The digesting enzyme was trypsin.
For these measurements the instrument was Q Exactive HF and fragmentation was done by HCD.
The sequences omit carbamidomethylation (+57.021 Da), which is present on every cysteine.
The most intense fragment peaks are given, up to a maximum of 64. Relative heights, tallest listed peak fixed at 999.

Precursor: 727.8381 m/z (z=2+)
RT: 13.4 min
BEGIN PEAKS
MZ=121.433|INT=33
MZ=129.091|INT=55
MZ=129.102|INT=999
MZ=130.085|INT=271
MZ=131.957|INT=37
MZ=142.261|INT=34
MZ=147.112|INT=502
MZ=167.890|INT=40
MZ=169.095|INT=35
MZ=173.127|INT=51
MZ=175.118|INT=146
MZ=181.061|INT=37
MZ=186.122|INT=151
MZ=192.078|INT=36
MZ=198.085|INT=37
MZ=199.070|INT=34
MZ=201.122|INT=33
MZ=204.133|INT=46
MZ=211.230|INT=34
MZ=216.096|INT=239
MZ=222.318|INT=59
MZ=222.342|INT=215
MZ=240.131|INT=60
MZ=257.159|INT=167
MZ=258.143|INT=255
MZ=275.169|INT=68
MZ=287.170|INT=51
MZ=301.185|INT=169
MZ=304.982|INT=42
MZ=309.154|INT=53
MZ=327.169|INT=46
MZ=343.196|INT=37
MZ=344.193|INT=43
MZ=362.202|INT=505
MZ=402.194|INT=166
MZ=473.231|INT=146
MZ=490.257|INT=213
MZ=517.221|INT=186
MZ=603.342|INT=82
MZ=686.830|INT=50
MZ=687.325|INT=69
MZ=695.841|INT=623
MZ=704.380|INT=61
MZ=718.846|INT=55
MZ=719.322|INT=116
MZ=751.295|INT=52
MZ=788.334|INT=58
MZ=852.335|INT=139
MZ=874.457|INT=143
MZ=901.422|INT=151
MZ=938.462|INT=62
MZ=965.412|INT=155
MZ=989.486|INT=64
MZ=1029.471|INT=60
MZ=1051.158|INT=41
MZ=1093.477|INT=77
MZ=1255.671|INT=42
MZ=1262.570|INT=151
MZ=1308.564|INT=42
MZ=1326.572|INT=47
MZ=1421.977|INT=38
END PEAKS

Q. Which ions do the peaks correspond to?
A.
129.102: y_1-H2O
130.085: y_1-NH3
147.112: y_1
169.095: b_2-NH3
186.122: b_2
198.085: int. QS-H2O
216.096: int. QS
257.159: y_2-H2O
258.143: y_2-NH3
275.169: y_2
287.170: b_3
343.196: int. TLQ
344.193: y_3-H2O
362.202: y_3
402.194: b_4
473.231: y_4-NH3
490.257: y_4
517.221: b_5
603.342: y_5
695.841: p-CH4SO²⁺
704.380: y_6
719.322: p-NH3²⁺
751.295: b_7
788.334: b_8-CH4SO
852.335: b_8
874.457: y_8-CH4SO
901.422: b_9-CH4SO
938.462: y_8
965.412: b_9
989.486: y_9-CH4SO
1029.471: b_10-CH4SO
1093.477: b_10
1262.570: y_12-CH4SO
1308.564: b_12
1326.572: y_12

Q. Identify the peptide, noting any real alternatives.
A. KGTDDSM[+15.9949]TLQSQK 99%